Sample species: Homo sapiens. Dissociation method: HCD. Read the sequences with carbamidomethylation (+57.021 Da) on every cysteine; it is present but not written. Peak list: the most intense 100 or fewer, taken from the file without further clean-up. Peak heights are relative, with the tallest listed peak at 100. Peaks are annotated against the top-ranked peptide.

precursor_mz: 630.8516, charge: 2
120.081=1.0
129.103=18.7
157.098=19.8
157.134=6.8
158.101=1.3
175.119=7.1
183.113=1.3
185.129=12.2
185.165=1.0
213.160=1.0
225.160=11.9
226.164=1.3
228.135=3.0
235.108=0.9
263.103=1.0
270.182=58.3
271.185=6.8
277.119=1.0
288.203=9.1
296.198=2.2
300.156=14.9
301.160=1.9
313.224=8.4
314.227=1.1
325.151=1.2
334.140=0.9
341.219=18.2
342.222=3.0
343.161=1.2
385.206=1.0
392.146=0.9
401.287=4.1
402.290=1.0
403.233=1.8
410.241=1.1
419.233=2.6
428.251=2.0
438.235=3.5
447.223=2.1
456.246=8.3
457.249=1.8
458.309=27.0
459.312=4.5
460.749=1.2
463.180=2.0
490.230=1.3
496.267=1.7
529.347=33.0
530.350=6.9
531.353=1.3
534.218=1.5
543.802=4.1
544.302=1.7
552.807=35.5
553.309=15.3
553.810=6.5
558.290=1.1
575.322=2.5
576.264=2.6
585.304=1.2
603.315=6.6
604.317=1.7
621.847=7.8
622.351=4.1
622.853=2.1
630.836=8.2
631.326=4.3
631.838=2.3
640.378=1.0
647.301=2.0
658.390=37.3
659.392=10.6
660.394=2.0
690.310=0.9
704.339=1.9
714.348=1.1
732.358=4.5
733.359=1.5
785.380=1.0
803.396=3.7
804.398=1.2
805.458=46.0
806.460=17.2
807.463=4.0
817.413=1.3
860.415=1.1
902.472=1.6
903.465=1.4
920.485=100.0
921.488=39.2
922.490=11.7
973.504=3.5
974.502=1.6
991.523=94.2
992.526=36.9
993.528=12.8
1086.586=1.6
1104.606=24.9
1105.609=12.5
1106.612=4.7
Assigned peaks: y1 +R at 175.119; y2 +L at 288.203; y3 +L at 401.287; y4 +G at 458.309; y5 +A at 529.347; y6 +E at 658.390; y7 +F at 805.458; y7^2 at 403.233; y8 +D at 920.485; y8^2 at 460.749; y9 +A at 991.523; y9^2 at 496.267; y10 +L at 1104.606; y10^2 at 552.807; b2 +GV at 157.098; b3 +L at 270.182; b4 +A at 341.219; b5 +D at 456.246; b6 +F at 603.315; b7 +E at 732.358; b8 +A at 803.396; b9 +G at 860.415; b10 +L at 973.504; b11 +L at 1086.586; y6-18 at 640.378; y8-18 at 902.472; y10-18^2 at 543.802; b5-18 at 438.235; b6-18 at 585.304; b7-18 at 714.348; b8-18 at 785.380; a2 at 129.103; a4 at 313.224; a5 at 428.251; a6 at 575.322; parent-18^2 at 621.847; int LA-28 at 157.134; int LA at 185.129; int VL-28 at 185.165; int VL at 213.160; int DF-28 at 235.108; int DF at 263.103; int FE at 277.119; int LAD at 300.156; int ADF at 334.140; int DFE at 392.146; int LADF at 447.223; int ADFE at 463.180; immonium F at 120.081; b2 iso1 at 158.101; b3 iso1 at 271.185; int LAD iso1 at 301.160; a4 iso1 at 314.227; b4 iso1 at 342.222; y3 iso1 at 402.290; b5 iso1 at 457.249; y4 iso1 at 459.312; y5 iso1 at 530.350; y5 iso2 at 531.353; y10-18^2 iso1 at 544.302; y10^2 iso1 at 553.309; y10^2 iso2 at 553.810; b6 iso1 at 604.317; parent-18^2 iso1 at 622.351; parent-18^2 iso2 at 622.853; y6 iso1 at 659.392; y6 iso2 at 660.394; b7 iso1 at 733.359; b8 iso1 at 804.398; y7 iso1 at 806.460; y7 iso2 at 807.463; y8 iso1 at 921.488; y8 iso2 at 922.490; b10 iso1 at 974.502; y9 iso1 at 992.526; y9 iso2 at 993.528; y10 iso1 at 1105.609; y10 iso2 at 1106.612
Match: GVLADFEAGLLR (prob. 99%)
Mods: none
Formula: C57H93N15O17
Calculated monoisotopic mass: 1259.6874 Da
Precursor mass error: +1.0 ppm
Share of listed intensity explained: 94%
Observed mass: 1259.689 Da